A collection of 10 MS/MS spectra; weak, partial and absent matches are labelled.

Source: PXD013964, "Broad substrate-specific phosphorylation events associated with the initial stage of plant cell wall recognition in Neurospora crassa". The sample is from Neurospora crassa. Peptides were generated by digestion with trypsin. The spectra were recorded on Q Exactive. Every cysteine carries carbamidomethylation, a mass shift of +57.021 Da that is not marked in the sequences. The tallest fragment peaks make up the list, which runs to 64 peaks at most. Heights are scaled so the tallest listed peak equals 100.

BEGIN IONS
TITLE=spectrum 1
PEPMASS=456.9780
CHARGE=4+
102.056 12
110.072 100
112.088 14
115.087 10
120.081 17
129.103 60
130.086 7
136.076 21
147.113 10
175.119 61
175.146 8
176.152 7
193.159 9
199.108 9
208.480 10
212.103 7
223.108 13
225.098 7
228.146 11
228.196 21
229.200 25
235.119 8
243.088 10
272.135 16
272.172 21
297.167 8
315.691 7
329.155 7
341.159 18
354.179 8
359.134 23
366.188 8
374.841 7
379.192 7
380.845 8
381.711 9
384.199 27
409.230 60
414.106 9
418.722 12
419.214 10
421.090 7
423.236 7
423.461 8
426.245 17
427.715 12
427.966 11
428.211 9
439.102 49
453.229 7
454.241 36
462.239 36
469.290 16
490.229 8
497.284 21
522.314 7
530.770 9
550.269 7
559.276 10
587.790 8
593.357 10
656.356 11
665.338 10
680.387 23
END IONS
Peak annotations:
175.119 → y1
409.230 → y3
522.314 → y4
593.357 → y5
680.387 → y6
559.276 → y10(2+)
228.146 → b2
550.269 → y10-H2O(2+)
297.167 → b3-H3PO4
384.199 → b4-H3PO4
497.284 → b5-H3PO4
102.056 → immonium E
110.072 → immonium H
112.088 → immonium R-NH3
ID: RAS(ph)SLIENGHSAIPHR, possible, 60%; RASS(ph)LIENGHSAIPHR, unlikely, 35%
From protein: Kinetochore protein mis13 (NCU01344, Q1K7T2)

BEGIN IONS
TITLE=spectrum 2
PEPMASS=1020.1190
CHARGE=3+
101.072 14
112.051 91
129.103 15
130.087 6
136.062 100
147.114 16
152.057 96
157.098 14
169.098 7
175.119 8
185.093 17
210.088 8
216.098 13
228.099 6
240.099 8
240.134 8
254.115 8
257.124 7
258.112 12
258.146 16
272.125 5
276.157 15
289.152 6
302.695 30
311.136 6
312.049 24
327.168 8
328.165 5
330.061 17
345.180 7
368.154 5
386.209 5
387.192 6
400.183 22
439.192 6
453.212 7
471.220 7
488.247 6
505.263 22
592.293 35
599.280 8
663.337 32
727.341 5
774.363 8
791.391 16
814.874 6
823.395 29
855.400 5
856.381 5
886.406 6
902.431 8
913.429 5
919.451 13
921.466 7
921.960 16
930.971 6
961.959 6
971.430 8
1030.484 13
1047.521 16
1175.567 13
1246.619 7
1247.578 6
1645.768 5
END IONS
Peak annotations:
147.114 → y1
276.157 → y2
505.263 → y4
592.293 → y5
663.337 → y6
791.391 → y7
919.451 → y8
1047.521 → y9
1175.567 → y10
1246.619 → y11
1645.768 → y15
823.395 → y15(2+)
345.180 → b4
129.103 → y1-H2O
130.087 → y1-NH3
258.146 → y2-H2O
386.209 → y3-H2O
387.192 → y3-NH3
774.363 → y7-NH3
902.431 → y8-NH3
1030.484 → y9-NH3
814.874 → y15-NH3(2+)
228.099 → b3-H2O
327.168 → b4-H2O
599.280 → b7-H3PO4
254.115 → internal PSS-H2O
272.125 → internal PSS
328.165 → internal QAQ
400.183 → internal PSSQ
471.220 → internal PSSQA
101.072 → immonium Q
ID: ASSVAS(ph)NCSVEQIPSSQAQQQQASTQEK, possible, 50%; ASSVASNCS(ph)VEQIPSSQAQQQQASTQEK, unlikely, 30%; anything else, unlikely, 20%

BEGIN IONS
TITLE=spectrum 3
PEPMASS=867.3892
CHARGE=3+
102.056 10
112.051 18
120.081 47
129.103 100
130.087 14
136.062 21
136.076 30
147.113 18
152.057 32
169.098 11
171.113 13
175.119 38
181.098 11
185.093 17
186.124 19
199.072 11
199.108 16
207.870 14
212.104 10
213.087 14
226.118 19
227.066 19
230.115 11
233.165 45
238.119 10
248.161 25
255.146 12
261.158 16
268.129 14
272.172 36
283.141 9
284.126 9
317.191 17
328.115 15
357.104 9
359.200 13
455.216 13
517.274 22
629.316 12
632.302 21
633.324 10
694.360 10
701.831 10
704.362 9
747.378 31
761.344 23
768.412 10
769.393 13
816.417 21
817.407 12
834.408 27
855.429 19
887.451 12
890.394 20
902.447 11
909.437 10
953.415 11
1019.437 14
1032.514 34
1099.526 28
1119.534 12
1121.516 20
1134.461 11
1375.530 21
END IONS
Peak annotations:
175.119 → y1
272.172 → y2
359.200 → y3
747.378 → y6
834.408 → y7
1032.514 → y9
1119.534 → y10
185.093 → b2
255.146 → y2-NH3
283.141 → internal PGQ
136.076 → immonium Y
ID: SPGQQLS(ph)PTSPTGYSPTSPQYSPR, unlikely, 35%; SPGQQLSPTS(ph)PTGYSPTSPQYSPR, unlikely, 20%; S(ph)PGQQLSPTSPTGYSPTSPQYSPR, unlikely, 15%; SPGQQLSPTSPTGYS(ph)PTSPQYSPR, unlikely, 5%; anything else, unlikely, 25%

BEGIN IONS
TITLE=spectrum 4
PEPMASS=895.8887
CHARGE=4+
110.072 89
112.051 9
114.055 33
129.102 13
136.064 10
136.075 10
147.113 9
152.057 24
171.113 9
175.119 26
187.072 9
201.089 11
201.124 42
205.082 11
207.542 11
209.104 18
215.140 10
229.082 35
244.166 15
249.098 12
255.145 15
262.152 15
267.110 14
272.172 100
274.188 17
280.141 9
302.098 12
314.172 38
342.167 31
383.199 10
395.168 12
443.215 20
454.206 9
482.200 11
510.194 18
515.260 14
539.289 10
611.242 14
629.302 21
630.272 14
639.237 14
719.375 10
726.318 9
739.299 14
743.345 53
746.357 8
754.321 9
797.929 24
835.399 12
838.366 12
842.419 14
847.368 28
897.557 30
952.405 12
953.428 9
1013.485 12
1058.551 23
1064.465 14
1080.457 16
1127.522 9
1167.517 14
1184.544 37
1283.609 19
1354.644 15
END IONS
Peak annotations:
175.119 → y1
272.172 → y2
515.260 → y4
629.302 → y5
743.345 → y6
842.419 → y7
1013.485 → y9
1127.522 → y10
1184.544 → y11
1283.609 → y12
1354.644 → y13
746.357 → y14(2+)
114.055 → b1
229.082 → b2
342.167 → b3
443.215 → b4
952.405 → b8
1080.457 → b9
255.145 → y2-NH3
383.199 → y3-H2O
726.318 → y6-NH3
1167.517 → y11-NH3
201.089 → a2
314.172 → a3
171.113 → internal AV
187.072 → internal DA
209.104 → internal AH
215.140 → internal IT
249.098 → internal HE-H2O
267.110 → internal HE
280.141 → internal AHA
302.098 → internal DDA
395.168 → internal QHE
482.200 → internal TDQH
510.194 → internal DQHE
110.072 → immonium H
ID: (ac)-ADITDQHEQTS(ph)PTELDDAHAVGNGNVNNNEPR, likely, 80%; (ac)-ADITDQHEQTSPT(ph)ELDDAHAVGNGNVNNNEPR, unlikely, 10%; (ac)-ADITDQHEQT(ph)SPTELDDAHAVGNGNVNNNEPR, unlikely, 5%
From protein: MADS box protein (NCU07430, Q7SF22)

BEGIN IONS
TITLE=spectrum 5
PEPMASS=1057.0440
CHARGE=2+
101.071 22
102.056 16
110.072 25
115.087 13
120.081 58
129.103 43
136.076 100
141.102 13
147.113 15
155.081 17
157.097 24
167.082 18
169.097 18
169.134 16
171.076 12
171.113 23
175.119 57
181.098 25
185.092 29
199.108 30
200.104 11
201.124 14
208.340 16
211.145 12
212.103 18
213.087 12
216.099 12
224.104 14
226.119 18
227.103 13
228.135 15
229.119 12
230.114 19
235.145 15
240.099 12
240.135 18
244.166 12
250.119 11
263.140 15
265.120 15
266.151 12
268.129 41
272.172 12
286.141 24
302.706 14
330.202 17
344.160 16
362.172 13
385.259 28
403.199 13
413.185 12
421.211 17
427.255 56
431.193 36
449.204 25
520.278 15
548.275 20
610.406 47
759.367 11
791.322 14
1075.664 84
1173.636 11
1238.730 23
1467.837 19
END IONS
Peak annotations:
175.119 → y1
385.259 → y3
610.406 → y5
1173.636 → y10
185.092 → b2
286.141 → b3
449.204 → b4
548.275 → b5
1075.664 → y10-H3PO4
1238.730 → y11-H3PO4
1467.837 → y13-H3PO4
167.082 → b2-H2O
268.129 → b3-H2O
431.193 → b4-H2O
759.367 → b7-H2O
157.097 → a2
421.211 → a4
520.278 → a5
171.113 → internal PT-CO
181.098 → internal PT-H2O
199.108 → internal PT
201.124 → internal VT
211.145 → internal PL
212.103 → internal TQ-H2O
230.114 → internal TQ
235.145 → internal YV-CO
263.140 → internal YV
265.120 → internal TY
344.160 → internal PTY-H2O
362.172 → internal PTY
101.071 → immonium Q
136.076 → immonium Y
ID: SPTYVTQYPSVLS(ph)PKPLR, probable, 95%; SPTYVTQYPS(ph)VLSPKPLR, unlikely, 5%
Precursor mass error: +3.7 ppm; From protein: Glycogenin (gnn, V5ILS6)

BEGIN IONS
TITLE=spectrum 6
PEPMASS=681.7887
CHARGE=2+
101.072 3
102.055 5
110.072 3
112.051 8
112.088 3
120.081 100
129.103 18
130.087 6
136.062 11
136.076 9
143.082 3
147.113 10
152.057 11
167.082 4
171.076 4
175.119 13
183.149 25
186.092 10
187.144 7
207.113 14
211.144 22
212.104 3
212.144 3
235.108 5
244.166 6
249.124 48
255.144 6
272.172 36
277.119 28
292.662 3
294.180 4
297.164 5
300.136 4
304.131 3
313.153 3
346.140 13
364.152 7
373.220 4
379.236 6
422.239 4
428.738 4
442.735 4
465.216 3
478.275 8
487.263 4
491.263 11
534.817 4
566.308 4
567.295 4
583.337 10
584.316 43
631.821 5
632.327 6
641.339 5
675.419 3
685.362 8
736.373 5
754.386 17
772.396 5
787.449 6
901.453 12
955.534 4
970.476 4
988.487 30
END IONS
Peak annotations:
175.119 → y1
272.172 → y2
373.220 → y3
487.263 → y4
584.316 → y5
292.662 → y5(2+)
685.362 → y6
277.119 → b2
364.152 → b3
255.144 → y2-NH3
566.308 → y5-H2O
567.295 → y5-NH3
754.386 → y7-H3PO4
901.453 → y8-H3PO4
988.487 → y9-H3PO4
346.140 → b3-H2O
249.124 → a2
207.113 → internal SF-CO
212.104 → internal PN
235.108 → internal SF
313.153 → internal TPN
102.055 → immonium E
112.088 → immonium R-NH3
120.081 → immonium F
ID: FESFS(ph)TPNTPR, probable, 90%; FES(ph)FSTPNTPR, unlikely, 5%
Precursor mass error: -1.8 ppm; From protein: Phospholipase D1 (NCU03955, Q7RZB3)

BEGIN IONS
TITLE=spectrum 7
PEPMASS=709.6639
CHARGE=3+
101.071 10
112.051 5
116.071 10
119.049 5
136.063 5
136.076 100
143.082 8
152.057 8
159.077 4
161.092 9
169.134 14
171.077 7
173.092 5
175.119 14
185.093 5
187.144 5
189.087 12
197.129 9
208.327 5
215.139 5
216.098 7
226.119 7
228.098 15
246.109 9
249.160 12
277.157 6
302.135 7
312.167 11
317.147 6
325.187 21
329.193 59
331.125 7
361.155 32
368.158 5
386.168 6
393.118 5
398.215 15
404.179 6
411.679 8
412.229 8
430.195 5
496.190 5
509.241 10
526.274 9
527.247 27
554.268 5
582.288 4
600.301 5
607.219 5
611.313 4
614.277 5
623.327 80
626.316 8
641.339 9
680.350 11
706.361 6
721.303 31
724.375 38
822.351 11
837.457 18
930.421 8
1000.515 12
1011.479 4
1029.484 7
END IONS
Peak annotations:
175.119 → y1
329.193 → y3
496.190 → y4
721.303 → y6
361.155 → y6(2+)
822.351 → y7
411.679 → y7(2+)
189.087 → b2
246.109 → b3
317.147 → b4
404.179 → b5
600.301 → b7
930.421 → b10
1029.484 → b11
312.167 → y3-NH3
398.215 → y4-H3PO4
526.274 → y5-H3PO4
607.219 → y5-NH3
623.327 → y6-H3PO4
724.375 → y7-H3PO4
837.457 → y8-H3PO4
1000.515 → y9-H3PO4
171.077 → b2-H2O
228.098 → b3-H2O
386.168 → b5-H2O
582.288 → b7-H2O
1011.479 → b11-H2O
161.092 → a2
159.077 → internal TG
169.134 → internal PV-CO
185.093 → internal SP
187.144 → internal IT-CO
197.129 → internal PV
215.139 → internal IT
216.098 → internal QS
226.119 → internal PQ
249.160 → internal YI-CO
277.157 → internal YI
302.135 → internal SDV
325.187 → internal PVQ
331.125 → internal QSD
393.118 → internal PQS(ph)
430.195 → internal VQSD
527.247 → internal PVQSD
626.316 → internal PVQSDV
101.071 → immonium Q
136.076 → immonium Y
ID: STGASPVQSDVYITPQS(ph)PGR, confident, 99%
Precursor mass error: +0.8 ppm; From protein: Uncharacterized protein (NCU04227, Q1K6U6)

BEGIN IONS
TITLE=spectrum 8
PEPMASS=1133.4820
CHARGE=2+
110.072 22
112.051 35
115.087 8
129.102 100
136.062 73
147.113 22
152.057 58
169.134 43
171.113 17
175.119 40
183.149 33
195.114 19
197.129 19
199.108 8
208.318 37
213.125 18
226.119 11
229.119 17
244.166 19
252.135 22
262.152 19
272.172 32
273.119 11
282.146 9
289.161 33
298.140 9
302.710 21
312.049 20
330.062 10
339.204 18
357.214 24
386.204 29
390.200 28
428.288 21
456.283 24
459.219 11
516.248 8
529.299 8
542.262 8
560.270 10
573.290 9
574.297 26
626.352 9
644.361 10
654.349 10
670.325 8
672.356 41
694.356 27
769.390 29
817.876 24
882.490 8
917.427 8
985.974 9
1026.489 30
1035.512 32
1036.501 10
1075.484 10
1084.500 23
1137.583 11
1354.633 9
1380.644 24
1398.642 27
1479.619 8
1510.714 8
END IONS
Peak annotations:
147.113 → y1
390.200 → y4
357.214 → b3
456.283 → b4
672.356 → b6
882.490 → b8
129.102 → y1-H2O
459.219 → y5-H3PO4
560.270 → y6-H3PO4
339.204 → b3-H2O
654.349 → b6-H2O
428.288 → a4
644.361 → a6
1084.500 → p-H3PO4(2+)
ID: KVEVSEPLSGSES(ph)AGATS(ph)GGEK, unlikely, 35%; KVEVSEPLSGS(ph)ESAGATS(ph)GGEK, unlikely, 20%; KVEVSEPLS(ph)GSESAGATS(ph)GGEK, unlikely, 15%; KVEVSEPLSGSES(ph)AGAT(ph)SGGEK, unlikely, 5%; anything else, unlikely, 25%

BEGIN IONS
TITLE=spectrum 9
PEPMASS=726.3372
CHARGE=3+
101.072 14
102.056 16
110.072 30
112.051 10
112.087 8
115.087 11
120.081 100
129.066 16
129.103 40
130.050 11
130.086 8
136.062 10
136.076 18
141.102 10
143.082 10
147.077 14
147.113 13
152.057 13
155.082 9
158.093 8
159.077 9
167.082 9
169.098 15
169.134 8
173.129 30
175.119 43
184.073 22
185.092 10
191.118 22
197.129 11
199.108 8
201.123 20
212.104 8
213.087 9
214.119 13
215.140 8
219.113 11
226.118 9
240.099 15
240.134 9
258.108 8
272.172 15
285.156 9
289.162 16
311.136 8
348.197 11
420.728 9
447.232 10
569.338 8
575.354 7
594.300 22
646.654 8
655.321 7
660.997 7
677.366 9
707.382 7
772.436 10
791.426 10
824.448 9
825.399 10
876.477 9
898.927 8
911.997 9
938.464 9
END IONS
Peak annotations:
175.119 → y1
447.232 → y4
594.300 → y5
707.382 → y6
938.464 → y9
158.093 → y1-NH3
102.056 → immonium E
112.087 → immonium R-NH3
120.081 → immonium F
ID: RDT(ph)PLSATSETGSSLFSNAR, unlikely, 25%; RDTPLSATS(ph)ETGSSLFSNAR, unlikely, 20%; RDTPLSAT(ph)SETGSSLFSNAR, unlikely, 15%; RDTPLS(ph)ATSETGSSLFSNAR, unlikely, 15%; anything else, unlikely, 25%

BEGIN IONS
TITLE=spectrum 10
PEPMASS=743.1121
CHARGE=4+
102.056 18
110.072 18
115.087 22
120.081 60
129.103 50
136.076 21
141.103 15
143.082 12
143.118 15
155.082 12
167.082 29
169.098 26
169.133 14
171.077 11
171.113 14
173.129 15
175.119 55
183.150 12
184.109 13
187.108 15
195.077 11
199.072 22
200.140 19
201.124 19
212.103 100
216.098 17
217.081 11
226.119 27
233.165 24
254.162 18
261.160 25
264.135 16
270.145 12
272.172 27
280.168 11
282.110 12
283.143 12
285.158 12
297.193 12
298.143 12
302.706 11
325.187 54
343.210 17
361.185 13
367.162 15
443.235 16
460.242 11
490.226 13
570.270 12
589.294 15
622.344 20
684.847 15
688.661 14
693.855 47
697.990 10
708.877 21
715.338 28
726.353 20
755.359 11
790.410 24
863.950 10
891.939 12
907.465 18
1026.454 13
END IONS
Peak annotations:
175.119 → y1
361.185 → y3
490.226 → y4
589.294 → y5
726.353 → y6
1026.454 → y9
570.270 → y10(2+)
891.939 → y16(2+)
171.113 → b2
143.118 → a2
102.056 → immonium E
110.072 → immonium H
ID: VAPNIITVS(ph)PDSEAKVELGQDHVEGER, likely, 70%; VAPNIIT(ph)VSPDSEAKVELGQDHVEGER, unlikely, 20%
From protein: EDC4-like protein pdc1 beta-propeller domain-containing protein (NCU05375, V5IPU5)